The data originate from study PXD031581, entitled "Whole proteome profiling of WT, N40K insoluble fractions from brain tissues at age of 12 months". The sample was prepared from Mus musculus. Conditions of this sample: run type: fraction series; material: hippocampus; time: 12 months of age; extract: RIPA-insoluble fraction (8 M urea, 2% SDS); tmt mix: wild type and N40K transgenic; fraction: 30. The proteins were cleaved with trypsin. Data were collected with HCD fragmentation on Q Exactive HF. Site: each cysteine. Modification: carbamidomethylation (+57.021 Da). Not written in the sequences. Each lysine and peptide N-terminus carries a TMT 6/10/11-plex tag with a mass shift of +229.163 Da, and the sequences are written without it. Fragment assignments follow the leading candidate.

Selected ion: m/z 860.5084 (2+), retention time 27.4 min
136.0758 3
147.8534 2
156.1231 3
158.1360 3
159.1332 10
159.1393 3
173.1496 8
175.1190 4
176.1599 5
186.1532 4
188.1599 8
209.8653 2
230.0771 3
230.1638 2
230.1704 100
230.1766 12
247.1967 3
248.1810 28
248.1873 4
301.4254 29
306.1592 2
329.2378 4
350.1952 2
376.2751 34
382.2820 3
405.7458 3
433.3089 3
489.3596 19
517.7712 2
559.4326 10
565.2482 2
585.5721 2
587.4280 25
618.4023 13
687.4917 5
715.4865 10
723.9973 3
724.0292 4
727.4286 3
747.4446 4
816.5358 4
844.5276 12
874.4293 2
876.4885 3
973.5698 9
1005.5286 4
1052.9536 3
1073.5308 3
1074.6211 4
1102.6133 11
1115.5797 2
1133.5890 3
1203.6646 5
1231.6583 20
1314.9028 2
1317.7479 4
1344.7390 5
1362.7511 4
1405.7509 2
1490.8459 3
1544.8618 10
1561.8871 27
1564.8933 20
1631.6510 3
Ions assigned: {"376.2751": "y1", "489.3596": "y2", "618.4023": "y3", "747.4446": "y4", "876.4885": "y5", "1005.5286": "y6", "1133.5890": "y7", "587.4280": "b1", "715.4865": "b2", "844.5276": "b3", "973.5698": "b4", "1102.6133": "b5", "1231.6583": "b6", "1344.7390": "b7", "1115.5797": "y7-H2O", "559.4326": "a1", "687.4917": "a2", "816.5358": "a3", "1074.6211": "a5", "1203.6646": "a6", "230.1704": "whole tag"}
What it could be:
- KQEEEEIK [0.99]
Chemical formula: C67[13C]12H133N14[15N]3O24
Monoisotopic mass: 1719.0023 Da
Error: -0.0 ppm
Matched intensity: 54%
From protein: IQ motif and SEC7 domain-containing protein 2 (Iqsec2, Q5DU25)
Position in protein: 297-304
Organism: Mus musculus
Order not shown by the fragments: none